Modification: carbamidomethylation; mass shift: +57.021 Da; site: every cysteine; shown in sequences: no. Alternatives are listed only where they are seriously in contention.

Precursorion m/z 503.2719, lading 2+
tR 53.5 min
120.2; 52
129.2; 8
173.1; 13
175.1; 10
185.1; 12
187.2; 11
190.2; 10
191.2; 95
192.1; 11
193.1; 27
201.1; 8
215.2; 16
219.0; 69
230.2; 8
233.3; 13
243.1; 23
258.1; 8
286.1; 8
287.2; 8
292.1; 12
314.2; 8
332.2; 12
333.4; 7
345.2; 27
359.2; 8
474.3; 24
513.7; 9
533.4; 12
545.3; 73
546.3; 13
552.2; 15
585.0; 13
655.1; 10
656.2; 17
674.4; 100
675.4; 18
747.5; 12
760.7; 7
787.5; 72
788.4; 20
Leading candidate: AFLEAELRG
Certainty: firm
Chemical formula: C45H72N12O14
Calculated monoisotopic mass: 1004.5291 Da
Mass error: +0.2 ppm
Explained intensity: 67%
Bond coverage: 5 of 8
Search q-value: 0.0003
Taxon: Methylorubrum extorquens
Observed mass: 1004.529 Da
Residues whose order the peaks leave open: A1-F2, L7-G9
Annotation: 120.2 [immonium F], 191.2 [a2], 201.1 [b2-18], 215.2 [y2-17], 219.0 [b2], 314.2 [b3-18], 332.2 [b3], 345.2 [y3], 474.3 [y4], 545.3 [y5], 546.3 [y5+i], 674.4 [y6], 675.4 [y6+i], 787.5 [y7], 788.4 [y7+i]

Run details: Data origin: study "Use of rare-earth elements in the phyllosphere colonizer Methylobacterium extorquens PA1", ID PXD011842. Taxon: Methylorubrum extorquens PA1. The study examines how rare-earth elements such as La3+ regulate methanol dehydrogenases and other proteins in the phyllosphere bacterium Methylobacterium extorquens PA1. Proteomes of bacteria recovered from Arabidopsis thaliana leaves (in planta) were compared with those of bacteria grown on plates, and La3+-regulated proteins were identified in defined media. Sample conditions: strain: PA1; material: bacterial cells. Digestion enzyme: trypsin. The measurements used Orbitrap Fusion as the mass spectrometer and HCD for fragmentation. Low-resolution MS/MS; allow 0.5 m/z on fragment masses.